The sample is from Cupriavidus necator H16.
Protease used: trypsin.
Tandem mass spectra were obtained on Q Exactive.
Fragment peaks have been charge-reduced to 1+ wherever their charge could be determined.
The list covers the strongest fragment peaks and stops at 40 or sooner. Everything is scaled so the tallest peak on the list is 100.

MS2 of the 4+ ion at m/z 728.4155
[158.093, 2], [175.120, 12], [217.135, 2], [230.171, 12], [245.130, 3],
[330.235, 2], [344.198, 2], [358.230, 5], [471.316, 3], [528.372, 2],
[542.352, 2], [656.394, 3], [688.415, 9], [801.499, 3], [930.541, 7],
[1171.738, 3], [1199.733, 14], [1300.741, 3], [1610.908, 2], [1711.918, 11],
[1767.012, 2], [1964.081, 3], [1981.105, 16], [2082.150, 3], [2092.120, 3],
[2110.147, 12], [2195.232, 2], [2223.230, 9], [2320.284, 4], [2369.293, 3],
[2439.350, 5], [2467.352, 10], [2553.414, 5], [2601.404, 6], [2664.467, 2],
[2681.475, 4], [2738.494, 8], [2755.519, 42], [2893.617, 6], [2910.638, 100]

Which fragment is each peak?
{"175.12": "y1", "688.42": "y6", "801.50": "y7", "930.54": "y8", "1300.74": "y11", "1711.92": "y15", "2369.29": "y18", "2553.41": "y20", "358.23": "b1", "471.32": "b2", "542.35": "b3", "656.39": "b4", "1199.73": "b6", "1610.91": "b10", "1767.01": "b11", "1981.11": "b13", "2110.15": "b14", "2223.23": "b15", "2320.28": "b16", "2467.35": "b17", "158.09": "y1-NH3", "1964.08": "b13-NH3", "2092.12": "b14-H2O", "330.24": "a1", "1171.74": "a6", "2082.15": "a14", "2195.23": "a15", "2439.35": "a17", "2910.64": "parent", "217.14": "int. PF-CO", "245.13": "int. PF", "344.20": "int. PFV", "230.17": "cleaved tag"}

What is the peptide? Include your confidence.
[TMT6plex]-QLANWK[TMT6plex]PNAERVDEIPFVVAR 0.99

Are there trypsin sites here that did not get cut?
1, after R11.

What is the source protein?
Aconitate hydratase (acnA, Q0K8F1), residues 66 to 86.

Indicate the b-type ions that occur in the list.
b1, b2, b3, b4, b6, b10, b11, b13, b14, b15, b16 and b17.